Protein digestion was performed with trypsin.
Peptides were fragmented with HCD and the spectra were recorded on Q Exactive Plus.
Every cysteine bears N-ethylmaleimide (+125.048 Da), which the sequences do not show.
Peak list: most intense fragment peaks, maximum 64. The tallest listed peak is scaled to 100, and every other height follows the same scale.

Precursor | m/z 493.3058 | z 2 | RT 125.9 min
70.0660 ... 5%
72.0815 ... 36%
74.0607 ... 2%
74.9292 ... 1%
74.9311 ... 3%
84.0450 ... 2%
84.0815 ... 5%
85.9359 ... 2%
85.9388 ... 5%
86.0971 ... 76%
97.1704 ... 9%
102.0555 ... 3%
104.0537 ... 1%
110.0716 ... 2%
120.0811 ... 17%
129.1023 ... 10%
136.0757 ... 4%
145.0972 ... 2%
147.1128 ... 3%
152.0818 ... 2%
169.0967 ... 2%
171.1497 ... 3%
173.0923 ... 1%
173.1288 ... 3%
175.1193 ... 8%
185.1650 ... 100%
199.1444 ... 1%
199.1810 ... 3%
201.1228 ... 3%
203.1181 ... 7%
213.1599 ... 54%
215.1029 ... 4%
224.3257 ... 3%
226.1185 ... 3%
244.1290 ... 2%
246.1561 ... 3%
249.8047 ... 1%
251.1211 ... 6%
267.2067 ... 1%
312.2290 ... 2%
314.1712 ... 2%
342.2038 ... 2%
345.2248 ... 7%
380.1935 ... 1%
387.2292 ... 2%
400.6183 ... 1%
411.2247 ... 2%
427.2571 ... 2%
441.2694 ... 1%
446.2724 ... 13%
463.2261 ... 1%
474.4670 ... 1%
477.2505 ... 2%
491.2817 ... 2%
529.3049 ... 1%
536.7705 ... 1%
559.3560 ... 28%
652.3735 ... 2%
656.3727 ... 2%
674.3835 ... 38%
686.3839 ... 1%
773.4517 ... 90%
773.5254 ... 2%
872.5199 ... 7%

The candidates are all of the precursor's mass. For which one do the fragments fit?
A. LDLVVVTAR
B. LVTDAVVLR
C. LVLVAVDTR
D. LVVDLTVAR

Which one? D, LVVDLTVAR. Matched ions (b and y): 6 for A, 5 for B, 5 for C and 12 for D.

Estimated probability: 99%
What each peak is: V immonium (72.08), T immonium (74.06), L/I immonium (86.10), internal VV-CO (171.15), internal TV-CO (173.13), y1 (175.12), a2 (185.17), internal VV (199.14), internal TV (201.12), b2 (213.16), internal VD (215.10), y2 (246.16), b3 (312.23), internal VVD (314.17), y3 (345.22), y7++ (387.23), b4 (427.26), y4 (446.27), y5 (559.36), y6-H2O (656.37), y6 (674.38), y7 (773.45), y8 (872.52)